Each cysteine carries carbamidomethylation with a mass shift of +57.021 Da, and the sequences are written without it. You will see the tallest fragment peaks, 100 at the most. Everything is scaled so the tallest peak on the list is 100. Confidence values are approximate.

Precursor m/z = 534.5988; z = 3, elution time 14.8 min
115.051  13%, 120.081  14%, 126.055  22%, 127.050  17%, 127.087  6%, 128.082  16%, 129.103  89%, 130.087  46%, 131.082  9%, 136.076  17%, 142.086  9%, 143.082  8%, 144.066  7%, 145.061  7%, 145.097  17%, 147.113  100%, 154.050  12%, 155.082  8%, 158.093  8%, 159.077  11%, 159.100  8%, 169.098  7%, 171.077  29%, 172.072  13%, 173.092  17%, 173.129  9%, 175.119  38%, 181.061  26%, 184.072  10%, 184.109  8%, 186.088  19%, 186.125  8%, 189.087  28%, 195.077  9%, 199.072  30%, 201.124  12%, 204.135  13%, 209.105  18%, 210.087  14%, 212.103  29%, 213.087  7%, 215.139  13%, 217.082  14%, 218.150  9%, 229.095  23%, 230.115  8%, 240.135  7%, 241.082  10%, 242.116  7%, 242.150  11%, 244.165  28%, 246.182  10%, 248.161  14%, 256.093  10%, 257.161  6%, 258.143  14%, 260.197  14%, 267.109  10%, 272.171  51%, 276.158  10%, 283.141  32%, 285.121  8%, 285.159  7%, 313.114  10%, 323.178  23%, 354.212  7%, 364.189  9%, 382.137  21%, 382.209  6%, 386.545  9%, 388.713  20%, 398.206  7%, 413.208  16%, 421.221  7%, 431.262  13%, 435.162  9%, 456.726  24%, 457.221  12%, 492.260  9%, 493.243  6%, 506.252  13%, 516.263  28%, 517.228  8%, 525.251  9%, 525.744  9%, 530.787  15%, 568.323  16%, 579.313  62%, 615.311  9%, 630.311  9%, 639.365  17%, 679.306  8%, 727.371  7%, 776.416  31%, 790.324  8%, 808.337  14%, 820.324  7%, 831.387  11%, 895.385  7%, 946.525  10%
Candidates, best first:
1) ESGGNPNAVHAHANVK (secure, 99%)
Monoisotopic mass: 1600.7706 Da
Matched intensity: 37%
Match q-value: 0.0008
From protein: FERM domain-containing protein (tln-1, G5EGK1)
Neutral mass: 1600.775 Da
Fragment assignments:
  147.113 y1
  246.182 y2
  431.262 y4
  568.323 y5
  639.365 y6
  776.416 y7
  388.713 y7^2
  946.525 y9
  530.787 y10^2
  579.313 y11^2
  217.082 b2
  129.103 y1-18
  130.087 y1-17
  199.072 b2-18
  256.093 b3-18
  313.114 b4-18
  189.087 a2
  229.095 internal-GGN
  283.141 internal-PNA
  285.159 internal-NAV
  382.209 internal-PNAV

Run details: Organisms in this study: Caenorhabditis elegans and Homo sapiens. The proteins underwent trypsin digestion. Instrument and fragmentation method: Q Exactive HF, HCD.